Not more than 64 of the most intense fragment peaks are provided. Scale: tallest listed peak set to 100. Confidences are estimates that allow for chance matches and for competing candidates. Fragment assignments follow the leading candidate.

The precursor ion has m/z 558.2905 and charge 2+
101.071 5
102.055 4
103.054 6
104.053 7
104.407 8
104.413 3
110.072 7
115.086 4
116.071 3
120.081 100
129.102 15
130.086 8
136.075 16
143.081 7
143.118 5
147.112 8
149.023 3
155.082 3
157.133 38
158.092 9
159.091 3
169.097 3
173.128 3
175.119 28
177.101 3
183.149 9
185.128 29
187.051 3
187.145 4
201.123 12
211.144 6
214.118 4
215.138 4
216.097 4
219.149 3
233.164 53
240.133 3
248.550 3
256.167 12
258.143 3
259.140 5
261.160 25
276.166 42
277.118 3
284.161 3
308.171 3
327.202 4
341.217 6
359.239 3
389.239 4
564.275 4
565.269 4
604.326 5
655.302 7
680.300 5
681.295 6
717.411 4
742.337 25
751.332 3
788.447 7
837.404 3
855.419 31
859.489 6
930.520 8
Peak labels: 175.119 (y1 +R) | 276.166 (y2 +T) | 655.302 (y5 +TYD) | 742.337 (y6 +S) | 855.419 (y7 +L) | 261.160 (b2 +LF) | 158.092 (y1-NH3) | 259.140 (y2-NH3) | 837.404 (y7-H2O) | 233.164 (a2) | 173.128 (internal-LS-CO) | 201.123 (internal-LS) | 120.081 (Imm-F) | 136.075 (Imm-Y)
Top candidate: LFLSTYDTR - 0.99
PTMs: none
Elemental formula: C51H78N12O16
Calculated monoisotopic mass: 1114.5659 Da
Intensity explained: 54%
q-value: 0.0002
From protein: Transcriptional regulator, IclR family, C-terminal domain protein (L490_3796, A0ABR4RAP0)
Organism: Bordetella bronchiseptica

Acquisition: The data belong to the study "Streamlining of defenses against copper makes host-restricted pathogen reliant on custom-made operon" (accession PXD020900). organism=Bordetella bronchiseptica. The sample: material: cells; medium: Stainer-Scholte medium. Peptides were generated by digestion with trypsin. Acquisition was done on Q Exactive.